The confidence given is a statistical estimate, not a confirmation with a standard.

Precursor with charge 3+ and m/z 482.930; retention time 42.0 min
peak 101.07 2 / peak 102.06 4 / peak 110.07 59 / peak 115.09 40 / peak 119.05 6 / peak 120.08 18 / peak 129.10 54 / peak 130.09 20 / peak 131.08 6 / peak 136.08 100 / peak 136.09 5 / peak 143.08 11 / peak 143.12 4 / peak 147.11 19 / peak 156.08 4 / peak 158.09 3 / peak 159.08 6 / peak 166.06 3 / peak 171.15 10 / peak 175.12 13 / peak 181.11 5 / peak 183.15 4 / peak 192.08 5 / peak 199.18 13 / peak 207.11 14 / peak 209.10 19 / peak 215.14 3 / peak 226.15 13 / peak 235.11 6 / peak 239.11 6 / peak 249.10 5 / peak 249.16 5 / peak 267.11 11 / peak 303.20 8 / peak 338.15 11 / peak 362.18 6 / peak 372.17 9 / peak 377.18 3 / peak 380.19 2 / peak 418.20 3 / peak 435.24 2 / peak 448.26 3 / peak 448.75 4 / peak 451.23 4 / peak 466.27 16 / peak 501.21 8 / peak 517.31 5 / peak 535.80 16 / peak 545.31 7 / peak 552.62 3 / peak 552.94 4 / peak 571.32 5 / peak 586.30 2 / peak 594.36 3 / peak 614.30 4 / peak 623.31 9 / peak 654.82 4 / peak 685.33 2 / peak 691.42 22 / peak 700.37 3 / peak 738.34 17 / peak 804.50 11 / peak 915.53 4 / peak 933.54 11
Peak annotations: y(1) +K at 147.11; y(3) +GV at 303.20; y(4) +Y at 466.27; y(5) +K at 594.36; y(6) +P at 691.42; y(7) +L at 804.50; y(8) +E at 933.54; y(9)++ +H at 535.80; y(10)++ +A at 571.32; b(2) +AA at 143.08; b(4) +YA at 377.18; y(1)-H2O at 129.10; y(1)-NH3 at 130.09; y(4)-H2O at 448.26; y(8)-H2O at 915.53; b(8)-H2O++ at 418.20; a(2) at 115.09; AH-CO internal at 181.11; AY-CO internal at 207.11; AH internal at 209.10; PK internal at 226.15; AY internal at 235.11; HE-CO internal at 239.11; HE-H2O internal at 249.10; HE internal at 267.11; AHE internal at 338.15; HEL-H2O internal at 362.18; YAH internal at 372.17; HEL internal at 380.19; AHEL internal at 451.23; YAHE internal at 501.21; PKYGV internal at 545.31; immonium E at 102.06; immonium H at 110.07; immonium Y at 136.08
Proposed sequence: AAYAHELPKYGVK (confident, 99%)
PTMs: none
Matched intensity: 76%
Bonds covered: 10 of 12
From protein: Large ribosomal subunit protein uL18 (RPL5, P46777)
Protein positions: 77-89
Taxon: Homo sapiens
Observed mass: 1445.768 Da

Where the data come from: Organism: Homo sapiens. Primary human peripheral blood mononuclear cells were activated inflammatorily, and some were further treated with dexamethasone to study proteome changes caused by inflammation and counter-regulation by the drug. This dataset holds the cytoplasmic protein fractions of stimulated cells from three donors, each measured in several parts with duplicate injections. Sample details: material: peripheral blood mononuclear cells; treatment: inflammatory stimulation; extract: cytoplasmic protein fraction; method: Q Exactive, shotgun LC-MS/MS. Ion dissociation was performed by HCD.